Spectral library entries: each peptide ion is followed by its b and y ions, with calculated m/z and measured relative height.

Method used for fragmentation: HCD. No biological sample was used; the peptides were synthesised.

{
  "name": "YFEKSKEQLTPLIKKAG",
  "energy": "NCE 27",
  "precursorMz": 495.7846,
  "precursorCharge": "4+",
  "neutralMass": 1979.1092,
  "peak_mz": [147.076, 202.137, 258.679, 275.171, 311.139, 363.747, 392.205, 399.912, 403.266, 414.271, 418.884, 440.182, 442.610, 451.235, 456.727, 470.813, 471.621, 514.319, 516.350, 520.756, 534.842, 557.333, 568.277, 577.298, 599.364, 606.356, 612.021, 627.822, 629.434, 635.700, 655.309, 663.411, 676.348, 706.927, 726.487, 732.890, 770.975, 783.404, 789.432, 827.535, 912.446],
  "intensity": [4, 1, 8, 15, 34, 63, 2, 1, 33, 16, 8, 6, 3, 7, 7, 10, 12, 29, 37, 4, 7, 100, 2, 6, 5, 86, 3, 22, 8, 2, 2, 2, 7, 9, 44, 13, 2, 3, 2, 5, 1],
  "ion": ["y2", "y4^2", "y5^2", "y3", "b2", "y7^2", "b6^2", "y11^3", "y4", "y8^2", "b10^3", "b3", "y12^3", "b11^3", "b7^2", "y9^2", "y13^3", "y14^3", "y5", "b8^2", "y10^2", "y15^3", "b4", "b9^2", "y11^2", "y16^3", "b15^3", "b10^2", "y6", "b16^3", "b5", "y12^2", "b11^2", "y13^2", "y7", "b12^2", "y14^2", "b6", "b13^2", "y8", "b7"]
}

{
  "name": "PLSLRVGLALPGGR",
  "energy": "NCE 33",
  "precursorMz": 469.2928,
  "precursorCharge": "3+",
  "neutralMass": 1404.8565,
  "peak_mz": [175.119, 193.611, 211.144, 232.140, 250.153, 284.184, 289.162, 298.176, 333.719, 342.214, 362.229, 386.215, 411.260, 418.771, 454.290, 498.309, 499.299, 510.832, 554.851, 567.361, 570.336, 598.367, 654.909, 666.430, 683.420, 723.451, 740.441, 836.535, 839.510, 907.572, 1020.656],
  "intensity": [4, 11, 6, 1, 1, 1, 5, 1, 1, 1, 2, 41, 1, 3, 4, 2, 4, 1, 5, 1, 5, 100, 71, 1, 1, 2, 4, 3, 3, 10, 2],
  "ion": ["y1", "y4^2", "b2", "y2", "y5^2", "b5^2", "y3", "b3", "b6^2", "y7^2", "b7^2", "y4", "b4", "b8^2", "b9^2", "y10^2", "y5", "b10^2", "y11^2", "b5", "y6", "y12^2", "y13^2", "b6", "y7", "b7", "y8", "b8", "y9", "b9", "b10"]
}

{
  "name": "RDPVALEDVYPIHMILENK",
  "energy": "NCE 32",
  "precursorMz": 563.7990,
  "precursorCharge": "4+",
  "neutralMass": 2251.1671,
  "peak_mz": [147.113, 261.156, 272.135, 369.188, 390.198, 442.737, 468.257, 503.282, 539.294, 546.277, 547.805, 616.366, 629.337, 652.378, 736.384, 747.407, 781.420, 800.906, 884.466, 896.447, 997.550, 1094.603],
  "intensity": [18, 27, 13, 11, 7, 11, 30, 7, 100, 7, 39, 6, 35, 36, 15, 11, 5, 9, 10, 17, 10, 25],
  "ion": ["y1", "y2", "b2", "b3", "y3", "y7^2", "b4", "y4", "b5", "b14^3", "y9^2", "y5", "y10^2", "b6", "y12^2", "y6", "b7", "y13^2", "y7", "b8", "y8", "y9"]
}

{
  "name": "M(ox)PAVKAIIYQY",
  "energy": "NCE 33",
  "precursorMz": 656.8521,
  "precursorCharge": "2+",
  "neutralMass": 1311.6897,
  "peak_mz": [182.081, 245.095, 310.140, 316.133, 364.212, 415.201, 420.754, 473.203, 502.286, 534.808, 543.296, 614.333, 727.417, 840.501, 898.503, 1003.565],
  "intensity": [100, 53, 53, 43, 14, 59, 8, 11, 22, 9, 13, 54, 90, 69, 10, 27],
  "ion": ["y1", "b2", "y2", "b3", "b7^2", "b4", "b8^2", "y3", "b9^2", "y9^2", "b5", "b6", "b7", "b8", "y7", "b9"]
}

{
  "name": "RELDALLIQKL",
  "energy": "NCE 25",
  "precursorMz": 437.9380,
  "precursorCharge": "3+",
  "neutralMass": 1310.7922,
  "peak_mz": [132.102, 251.173, 260.197, 293.153, 307.715, 388.255, 501.340, 514.262, 585.299, 614.424, 698.383, 811.467],
  "intensity": [22, 6, 30, 3, 14, 15, 47, 16, 100, 40, 81, 20],
  "ion": ["y1", "y4^2", "y2", "b5^2", "y5^2", "y3", "y4", "b4", "b5", "y5", "b6", "b7"]
}

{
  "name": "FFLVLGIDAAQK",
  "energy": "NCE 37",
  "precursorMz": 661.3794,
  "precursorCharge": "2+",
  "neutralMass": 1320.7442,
  "peak_mz": [147.113, 275.171, 295.144, 346.208, 408.228, 408.235, 417.246, 532.273, 702.378, 815.462, 914.531, 1027.615],
  "intensity": [21, 9, 100, 16, 28, 28, 13, 12, 36, 30, 14, 8],
  "ion": ["y1", "y2", "b2", "y3", "b3", "y8^2", "y4", "y5", "y7", "y8", "y9", "y10"]
}

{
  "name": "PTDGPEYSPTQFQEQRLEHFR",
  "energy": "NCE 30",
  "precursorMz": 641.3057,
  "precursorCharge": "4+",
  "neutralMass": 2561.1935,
  "peak_mz": [175.119, 199.108, 314.135, 371.156, 459.246, 463.906, 468.209, 493.270, 557.791, 572.625, 597.251, 601.636, 621.821, 695.355, 731.355, 750.363, 759.384, 809.908, 858.434, 901.950, 983.482],
  "intensity": [6, 8, 4, 8, 4, 3, 3, 8, 8, 43, 41, 8, 15, 45, 9, 4, 36, 34, 100, 17, 4],
  "ion": ["y1", "b2", "b3", "b4", "y3", "y10^3", "b5", "y7^2", "y8^2", "y13^3", "b6", "y14^3", "y9^2", "y10^2", "y17^3", "y18^3", "y11^2", "y12^2", "y13^2", "y14^2", "y15^2"]
}